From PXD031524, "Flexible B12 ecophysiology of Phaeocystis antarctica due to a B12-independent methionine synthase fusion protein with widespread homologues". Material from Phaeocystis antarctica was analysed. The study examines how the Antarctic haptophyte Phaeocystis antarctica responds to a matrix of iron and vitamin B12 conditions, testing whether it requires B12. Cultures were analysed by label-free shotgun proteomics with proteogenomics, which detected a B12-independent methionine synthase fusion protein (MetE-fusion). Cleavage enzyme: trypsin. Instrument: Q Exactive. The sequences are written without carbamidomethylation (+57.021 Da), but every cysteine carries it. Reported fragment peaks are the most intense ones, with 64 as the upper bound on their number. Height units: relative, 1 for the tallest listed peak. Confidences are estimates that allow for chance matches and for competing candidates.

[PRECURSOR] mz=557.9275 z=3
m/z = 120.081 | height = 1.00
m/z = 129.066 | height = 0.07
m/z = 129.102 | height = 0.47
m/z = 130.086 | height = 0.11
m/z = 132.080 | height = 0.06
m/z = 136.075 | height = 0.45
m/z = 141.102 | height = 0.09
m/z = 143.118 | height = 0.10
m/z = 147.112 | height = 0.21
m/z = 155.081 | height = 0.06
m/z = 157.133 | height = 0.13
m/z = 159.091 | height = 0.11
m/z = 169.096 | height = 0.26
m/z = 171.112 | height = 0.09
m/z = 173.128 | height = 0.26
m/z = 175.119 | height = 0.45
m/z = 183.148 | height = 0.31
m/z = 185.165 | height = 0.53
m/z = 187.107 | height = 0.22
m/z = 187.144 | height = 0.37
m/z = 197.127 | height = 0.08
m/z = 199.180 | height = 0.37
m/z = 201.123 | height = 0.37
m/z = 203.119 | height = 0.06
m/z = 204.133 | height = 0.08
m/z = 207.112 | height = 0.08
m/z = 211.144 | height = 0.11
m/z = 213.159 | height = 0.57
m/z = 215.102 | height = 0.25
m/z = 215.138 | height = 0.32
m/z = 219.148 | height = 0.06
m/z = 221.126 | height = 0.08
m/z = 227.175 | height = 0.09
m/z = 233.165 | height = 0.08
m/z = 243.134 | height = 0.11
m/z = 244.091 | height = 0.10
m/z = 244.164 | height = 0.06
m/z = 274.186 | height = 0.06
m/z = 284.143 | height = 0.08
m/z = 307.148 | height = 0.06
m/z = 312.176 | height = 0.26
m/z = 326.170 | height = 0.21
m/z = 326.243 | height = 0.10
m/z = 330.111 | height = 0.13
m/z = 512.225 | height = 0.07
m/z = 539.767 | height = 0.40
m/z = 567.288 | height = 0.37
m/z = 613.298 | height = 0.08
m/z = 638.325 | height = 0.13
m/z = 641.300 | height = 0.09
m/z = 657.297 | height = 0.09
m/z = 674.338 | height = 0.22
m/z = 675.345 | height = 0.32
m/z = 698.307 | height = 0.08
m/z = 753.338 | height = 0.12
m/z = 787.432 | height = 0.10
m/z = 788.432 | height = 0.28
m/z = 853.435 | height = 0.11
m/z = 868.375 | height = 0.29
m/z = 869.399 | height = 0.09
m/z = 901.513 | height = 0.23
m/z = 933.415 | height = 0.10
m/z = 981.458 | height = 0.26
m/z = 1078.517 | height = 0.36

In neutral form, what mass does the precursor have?
Multiplying (m/z − 1.00728) by 3 gives a neutral mass of 1670.761 Da.

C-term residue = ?
Lysine [K].

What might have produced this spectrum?
VDMTFPLDDAPEGHK (confidence 0.99)

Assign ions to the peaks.
120.081	imm. F
129.102	y1-H2O
539.767	y10++
567.288	y5
1078.517	y10
868.375	y8
981.458	y9
215.102	b2
187.107	a2
326.170	int PLD
147.112	y1
638.325	y6
753.338	y7
130.086	y1-NH3
613.298	y11++
284.143	y5++